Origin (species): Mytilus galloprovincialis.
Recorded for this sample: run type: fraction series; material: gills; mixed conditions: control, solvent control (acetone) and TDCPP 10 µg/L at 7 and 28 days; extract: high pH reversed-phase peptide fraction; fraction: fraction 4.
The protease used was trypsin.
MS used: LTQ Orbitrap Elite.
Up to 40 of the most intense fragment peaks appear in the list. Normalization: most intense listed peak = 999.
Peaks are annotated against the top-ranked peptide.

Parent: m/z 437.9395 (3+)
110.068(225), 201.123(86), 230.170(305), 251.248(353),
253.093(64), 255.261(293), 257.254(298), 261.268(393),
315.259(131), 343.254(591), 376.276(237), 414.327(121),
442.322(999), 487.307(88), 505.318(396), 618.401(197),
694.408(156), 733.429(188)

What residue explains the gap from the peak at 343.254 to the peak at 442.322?
That is a gap of 99.068, so it matches valine (V) (residue mass 99.068).

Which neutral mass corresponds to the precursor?
Applying (m/z − 1.00728) × 3 yields 1310.797 Da.

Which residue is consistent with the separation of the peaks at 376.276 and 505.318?
Subtraction gives 129.042, which matches the residue mass of glutamate (E) (129.043).

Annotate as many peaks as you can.
442.322 is b2; 343.254 is b1; 505.318 is y2; 230.170 is tag ion; 376.276 is y1; 618.401 is y3; 733.429 is y4; 694.408 is b4; 315.259 is a1; 414.327 is a2; 487.307 is y2-H2O; 253.093 is int HD

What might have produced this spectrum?
[TMT6plex]-LVHDIEK[TMT6plex]
Est. probability: 0.99

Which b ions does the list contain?
b1, b2 and b4.

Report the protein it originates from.
Dynein axonemal assembly factor 10 (MGAL_10B026112, A0A8B6D802), residues 55 to 61.

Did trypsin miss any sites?
No missed sites.